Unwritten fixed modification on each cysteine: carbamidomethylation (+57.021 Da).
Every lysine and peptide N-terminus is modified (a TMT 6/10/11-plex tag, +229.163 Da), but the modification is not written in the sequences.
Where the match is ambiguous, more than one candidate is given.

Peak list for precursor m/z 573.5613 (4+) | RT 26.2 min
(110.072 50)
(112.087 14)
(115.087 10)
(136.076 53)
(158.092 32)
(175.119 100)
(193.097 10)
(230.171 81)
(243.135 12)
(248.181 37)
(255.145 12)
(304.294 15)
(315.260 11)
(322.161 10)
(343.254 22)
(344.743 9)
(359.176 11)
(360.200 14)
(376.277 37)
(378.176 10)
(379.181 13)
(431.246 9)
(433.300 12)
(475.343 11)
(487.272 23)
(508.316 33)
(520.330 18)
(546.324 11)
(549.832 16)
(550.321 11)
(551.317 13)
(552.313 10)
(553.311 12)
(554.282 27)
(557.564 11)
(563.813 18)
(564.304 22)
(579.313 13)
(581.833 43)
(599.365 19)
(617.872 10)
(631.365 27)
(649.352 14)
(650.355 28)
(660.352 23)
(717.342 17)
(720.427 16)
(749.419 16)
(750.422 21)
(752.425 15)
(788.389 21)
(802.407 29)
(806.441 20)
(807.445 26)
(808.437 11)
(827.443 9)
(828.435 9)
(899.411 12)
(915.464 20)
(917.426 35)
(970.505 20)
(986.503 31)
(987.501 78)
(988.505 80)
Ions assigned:
- 175.119: y1+
- 360.200: y3+
- 554.282: y5+
- 717.342: y6+
- 359.176: y6++
- 788.389: y7+
- 917.426: y8+
- 344.743: b2++
- 508.316: b5++
- 581.833: b6++
- 631.365: b7++
- 752.425: b9++
- 158.092: y1-NH3+
- 899.411: y8-H2O+
- 557.564: precursor-CH4SO++++
- 110.072: H immonium
- 112.087: R-NH3 immonium
- 136.076: Y immonium
- 230.171: intact tag
Top candidate: TKPTEM(ox)VIEAYGHGQR, 0.99
Elemental formula: C94[13C]8H165N25[15N]2O30S | Share of listed intensity explained: 41% | Source protein: Pyridoxal phosphate homeostasis protein (Plpbp, A0ABK0LN13)

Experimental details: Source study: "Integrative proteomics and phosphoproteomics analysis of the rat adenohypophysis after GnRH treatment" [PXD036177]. Sample: Rattus norvegicus. Recorded for this sample: material: adenohypophysis; multiplexed conditions: negative control and GnRH (gonadorelin) treated. Proteins were proteolysed with trypsin. Fragmentation by HCD; spectra measured on Q Exactive HF.